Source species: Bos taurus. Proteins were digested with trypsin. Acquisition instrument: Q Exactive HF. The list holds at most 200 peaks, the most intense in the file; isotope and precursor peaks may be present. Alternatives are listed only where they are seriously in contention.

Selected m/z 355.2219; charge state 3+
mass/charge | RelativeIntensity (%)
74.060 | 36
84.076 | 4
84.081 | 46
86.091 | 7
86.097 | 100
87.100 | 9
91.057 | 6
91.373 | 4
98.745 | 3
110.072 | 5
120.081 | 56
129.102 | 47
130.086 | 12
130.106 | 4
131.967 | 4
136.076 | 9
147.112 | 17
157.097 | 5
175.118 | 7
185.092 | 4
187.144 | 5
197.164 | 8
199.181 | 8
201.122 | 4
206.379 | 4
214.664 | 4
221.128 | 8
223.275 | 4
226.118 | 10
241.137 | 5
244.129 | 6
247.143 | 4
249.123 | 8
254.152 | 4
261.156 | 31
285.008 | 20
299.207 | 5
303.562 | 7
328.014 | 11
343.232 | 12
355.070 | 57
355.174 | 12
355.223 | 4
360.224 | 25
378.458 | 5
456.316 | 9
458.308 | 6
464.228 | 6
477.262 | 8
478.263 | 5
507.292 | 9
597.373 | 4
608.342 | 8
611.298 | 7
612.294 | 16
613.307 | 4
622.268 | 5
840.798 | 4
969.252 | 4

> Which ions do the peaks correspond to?
y1 +K 147.11, y1 2+ 74.06, y2 +N 261.16, y3 +V 360.22, y4 +F 507.29, y4 2+ 254.15, y5 +T 608.34, b3 +KTL 343.23, b4 +I 456.32, y1-H2O 129.10, y1-NH3 130.09, y2-NH3 244.13, p 3+ 355.22, internal TF-CO 221.13, internal FV 247.14, internal TF 249.12, imm(K-NH3) 84.08, imm(L/I) 86.10, imm(F) 120.08, imm(L/I) iso1 87.10, y1-H2O iso1 130.11

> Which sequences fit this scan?
KTLITFVNK, 99%

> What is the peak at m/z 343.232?
It is b3 at m/z 343.232: the first 3 residues (KTL), charge 1+.

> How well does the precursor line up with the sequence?
Against the calculated m/z of 355.2219, the error is +0.1 ppm.